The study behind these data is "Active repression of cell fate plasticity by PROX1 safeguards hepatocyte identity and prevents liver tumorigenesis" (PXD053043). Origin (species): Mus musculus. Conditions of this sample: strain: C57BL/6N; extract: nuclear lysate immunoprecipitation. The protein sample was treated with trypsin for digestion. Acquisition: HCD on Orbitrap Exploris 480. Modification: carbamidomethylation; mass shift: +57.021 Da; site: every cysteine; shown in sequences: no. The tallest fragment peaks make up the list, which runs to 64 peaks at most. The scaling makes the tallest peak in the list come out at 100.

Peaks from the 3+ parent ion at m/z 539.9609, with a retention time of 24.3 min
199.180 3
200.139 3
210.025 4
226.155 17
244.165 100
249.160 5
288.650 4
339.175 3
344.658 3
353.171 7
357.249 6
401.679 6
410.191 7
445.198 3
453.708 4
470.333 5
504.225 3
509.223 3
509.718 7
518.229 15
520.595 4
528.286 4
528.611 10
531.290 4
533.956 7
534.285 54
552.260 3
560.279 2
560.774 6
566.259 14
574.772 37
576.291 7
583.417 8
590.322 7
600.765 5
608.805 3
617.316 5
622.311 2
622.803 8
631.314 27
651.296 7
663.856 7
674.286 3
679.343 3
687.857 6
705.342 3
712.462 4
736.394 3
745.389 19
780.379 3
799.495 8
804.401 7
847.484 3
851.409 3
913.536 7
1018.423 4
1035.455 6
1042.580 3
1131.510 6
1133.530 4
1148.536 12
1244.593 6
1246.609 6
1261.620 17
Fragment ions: y2 = 244.165, y3 = 357.249, y4 = 470.333, y5 = 583.417, y6 = 712.462, y7 = 799.495, y8 = 913.536, y9 = 1042.580, y10²⁺ = 590.322, y11²⁺ = 663.856, y12²⁺ = 745.389, b4 = 576.291, b4²⁺ = 288.650, b5 = 705.342, b5²⁺ = 353.171, b6²⁺ = 410.191, b7²⁺ = 453.708, b8 = 1035.455, b8²⁺ = 518.229, b9 = 1148.536, b9²⁺ = 574.772, b10 = 1261.620, b10²⁺ = 631.314, b11²⁺ = 687.857, y2-H2O = 226.155, b5-NH3²⁺ = 344.658, b6-NH3²⁺ = 401.679, b7-NH3²⁺ = 445.198, b8-NH3 = 1018.423, b8-H2O²⁺ = 509.223, b8-NH3²⁺ = 509.718, b9-NH3 = 1131.510, b9-NH3²⁺ = 566.259, b10-NH3 = 1244.593, b10-H2O²⁺ = 622.311, b10-NH3²⁺ = 622.803, b11-NH3²⁺ = 679.343, prec-H2O³⁺ = 533.956, prec-NH3³⁺ = 534.285
Rank 1: KYFHENSELLIPK
Estimated confidence: confident, 99%
Chemical formula: C76H116N18O21
Calculated mass: 1616.8562 Da
Error: +2.9 ppm
Bond coverage: 11 of 12
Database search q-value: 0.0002
Source protein: Low affinity immunoglobulin gamma Fc region receptor III-A (Fcgr4, A0A0B4J1G0)
Residues: 148-160
Neutral mass: 1616.861 Da
Order taken from the database: P12-K13